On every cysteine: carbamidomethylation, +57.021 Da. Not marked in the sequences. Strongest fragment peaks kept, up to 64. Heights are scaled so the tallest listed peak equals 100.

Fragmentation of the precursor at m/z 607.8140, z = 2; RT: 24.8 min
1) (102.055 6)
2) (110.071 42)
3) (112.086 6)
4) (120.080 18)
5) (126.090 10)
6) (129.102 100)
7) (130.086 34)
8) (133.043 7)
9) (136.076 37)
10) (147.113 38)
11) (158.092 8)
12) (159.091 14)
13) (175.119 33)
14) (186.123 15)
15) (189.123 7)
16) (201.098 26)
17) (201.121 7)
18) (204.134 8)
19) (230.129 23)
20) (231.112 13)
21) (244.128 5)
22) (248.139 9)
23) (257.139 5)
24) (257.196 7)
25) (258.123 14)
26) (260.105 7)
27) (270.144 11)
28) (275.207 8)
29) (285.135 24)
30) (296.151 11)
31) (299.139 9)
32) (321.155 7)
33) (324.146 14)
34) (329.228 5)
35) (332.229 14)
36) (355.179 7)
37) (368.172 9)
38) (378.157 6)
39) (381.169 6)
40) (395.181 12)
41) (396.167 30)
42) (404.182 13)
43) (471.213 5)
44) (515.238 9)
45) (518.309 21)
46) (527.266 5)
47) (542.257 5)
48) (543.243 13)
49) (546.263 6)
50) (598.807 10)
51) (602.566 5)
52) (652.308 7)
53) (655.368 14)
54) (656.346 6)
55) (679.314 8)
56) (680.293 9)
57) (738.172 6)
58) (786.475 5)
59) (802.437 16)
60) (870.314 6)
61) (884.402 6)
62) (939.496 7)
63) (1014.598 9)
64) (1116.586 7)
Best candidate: QFHFHWGKK [0.99]
Molecular formula: C60H79N17O11
Calculated monoisotopic mass: 1213.6145 Da
Precursor error: -0.9 ppm
Explained intensity: 51%
Backbone bonds with an ion: 7 of 8
Residues whose order the peaks leave open: Q1-F2
Assigned peaks: {"129.102": "y1-H2O", "110.071": "imm H", "147.113": "y1", "130.086": "y1-NH3", "396.167": "b3-NH3", "518.309": "y4", "120.080": "imm F", "802.437": "y6", "332.229": "y3", "655.368": "y5", "159.091": "imm W", "258.123": "b2-H2O", "395.181": "b3-H2O", "598.807": "parent-H2O²⁺", "248.139": "a2", "680.293": "b5-NH3", "275.207": "y2", "679.314": "b5-H2O", "939.496": "y7", "257.196": "y2-H2O", "381.169": "int. HWG", "471.213": "int. FHW", "542.257": "b4-H2O"}

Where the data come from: Experimental condition: run type: standard. Tandem mass spectra were obtained by HCD. Sample: chemically synthesised peptides.